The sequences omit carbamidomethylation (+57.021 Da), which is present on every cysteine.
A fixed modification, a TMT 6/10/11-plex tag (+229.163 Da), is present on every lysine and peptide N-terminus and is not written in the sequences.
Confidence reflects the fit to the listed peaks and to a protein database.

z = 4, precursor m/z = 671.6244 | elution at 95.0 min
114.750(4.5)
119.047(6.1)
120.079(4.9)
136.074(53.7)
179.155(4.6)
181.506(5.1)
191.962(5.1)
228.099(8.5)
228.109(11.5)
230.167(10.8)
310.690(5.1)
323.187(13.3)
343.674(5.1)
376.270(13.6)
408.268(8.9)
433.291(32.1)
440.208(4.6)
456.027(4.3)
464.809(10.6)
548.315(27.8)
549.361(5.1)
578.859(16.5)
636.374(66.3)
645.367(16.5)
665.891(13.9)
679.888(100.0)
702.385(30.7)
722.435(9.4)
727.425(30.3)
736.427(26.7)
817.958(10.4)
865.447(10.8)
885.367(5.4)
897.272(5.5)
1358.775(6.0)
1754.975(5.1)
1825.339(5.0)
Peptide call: KLDIVEDSIYIAYGPN[+0.9840]GK
Conf.: 99%
Alternatives: none found
Chemical formula: C115[13C]12H202N23[15N]3O36
Matched intensity: 80%
Bond coverage: 13 of 17
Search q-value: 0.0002
Neutral mass: 2682.468 Da
Marked peaks: b8++ 679.888; b7++ 636.374; immonium Y 136.074; y2 433.291; y5 702.385; b9-H2O++ 727.425; y3 548.315; b9++ 736.427; b6++ 578.859; y4 645.367; y1 376.270; y4++ 323.187; cleaved tag 230.167; y6 865.447; b4++ 464.809; b10++ 817.958; b3++ 408.268; b8 1358.775

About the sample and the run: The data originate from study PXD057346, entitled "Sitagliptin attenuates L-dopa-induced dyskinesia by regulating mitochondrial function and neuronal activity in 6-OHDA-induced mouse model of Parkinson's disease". The sample was sourced from Mus musculus. Sample details: run type: fraction series; material: striatum; mixed conditions: vehicle + L-dopa and sitagliptin + L-dopa; fraction: fraction 05. The proteins had been digested by trypsin. Tandem mass spectra were obtained on Orbitrap Exploris 240 by means of HCD fragmentation.